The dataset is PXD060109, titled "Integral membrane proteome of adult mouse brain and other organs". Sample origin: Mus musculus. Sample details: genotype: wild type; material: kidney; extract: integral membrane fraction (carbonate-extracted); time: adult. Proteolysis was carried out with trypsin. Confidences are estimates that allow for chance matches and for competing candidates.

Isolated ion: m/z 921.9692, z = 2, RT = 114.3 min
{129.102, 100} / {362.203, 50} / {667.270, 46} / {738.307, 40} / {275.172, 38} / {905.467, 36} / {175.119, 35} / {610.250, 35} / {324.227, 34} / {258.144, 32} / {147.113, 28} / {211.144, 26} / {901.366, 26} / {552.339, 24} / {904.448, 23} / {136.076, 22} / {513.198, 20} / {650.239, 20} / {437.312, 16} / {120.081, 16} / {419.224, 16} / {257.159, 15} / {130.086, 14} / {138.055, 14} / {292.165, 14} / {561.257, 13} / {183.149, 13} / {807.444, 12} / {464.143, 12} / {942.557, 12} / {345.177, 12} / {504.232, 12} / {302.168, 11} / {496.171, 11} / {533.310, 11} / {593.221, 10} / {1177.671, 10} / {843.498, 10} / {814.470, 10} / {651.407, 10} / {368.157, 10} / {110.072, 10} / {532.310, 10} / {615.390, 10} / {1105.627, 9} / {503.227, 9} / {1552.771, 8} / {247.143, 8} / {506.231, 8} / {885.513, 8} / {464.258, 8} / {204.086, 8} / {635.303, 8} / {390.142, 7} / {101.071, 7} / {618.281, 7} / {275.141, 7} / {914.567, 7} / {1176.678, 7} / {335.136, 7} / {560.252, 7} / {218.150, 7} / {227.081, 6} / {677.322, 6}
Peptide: KYPLLLDVYAGPC(+47.98)SQK
Estimated probability: 0.90
Elemental formula: C83H131N19O26S | Monoisotopic mass: 1841.9233 Da | Mass error: +0.3 ppm | Cleavages seen: 11 of 15 | Protein match: Dipeptidyl peptidase 4 (Dpp4, P28843) | Species: Mus musculus | Neutral mass: 1841.924 Da | Residues the ladder does not order: K1-Y2, P3-L5, L6-D7
Assignments:
Q immonium	101.071
y1-H2O	129.102
y1-NH3	130.086
Y immonium	136.076
y1	147.113
int PL-CO	183.149
int PL	211.144
y2-H2O	257.159
y2-NH3	258.144
b2-NH3	275.141
y2	275.172
b2	292.165
int PLL	324.227
y3-NH3	345.177
y3	362.203
int PLLL	437.312
int PC(+47.98)SQ	464.143
y4-NH3	496.171
y4	513.198
int PLLLD	552.339
y5-NH3	593.221
y5	610.250
b5	615.390
y6-NH3	650.239
int PLLLDV	651.407
y6	667.270
y7	738.307
b7	843.498
y8	901.366
a8	914.567
b8	942.557
b9	1105.627